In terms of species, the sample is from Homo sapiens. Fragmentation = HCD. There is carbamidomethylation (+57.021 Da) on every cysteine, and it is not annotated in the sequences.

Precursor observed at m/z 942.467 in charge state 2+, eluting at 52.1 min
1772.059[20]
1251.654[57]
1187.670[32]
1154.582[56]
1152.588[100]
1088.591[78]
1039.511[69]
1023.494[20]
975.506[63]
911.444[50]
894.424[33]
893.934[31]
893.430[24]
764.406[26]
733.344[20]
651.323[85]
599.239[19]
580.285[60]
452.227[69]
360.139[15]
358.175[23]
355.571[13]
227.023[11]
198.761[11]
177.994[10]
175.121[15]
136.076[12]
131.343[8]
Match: SGMTGAQVIQM(+15.99)LAQNYR 99%
PTMs: oxidation on M11 | Formula: C78H130N24O26S2 | Backbone bonds with an ion: 9 of 16 | Organism: Homo sapiens | Measured neutral mass: 1882.919 Da | Residues whose order the peaks leave open: S1-Q7, N15-Y16
Peak identities: 136.076 -> imm(Y); 175.121 -> y1; 358.175 -> int TGAQ; 452.227 -> y3; 580.285 -> y4; 651.323 -> y5; 764.406 -> y6; 894.424 -> y7-NH3; 911.444 -> y7; 975.506 -> y8-CH4SO; 1039.511 -> y8; 1088.591 -> y9-CH4SO; 1152.588 -> y9; 1251.654 -> y10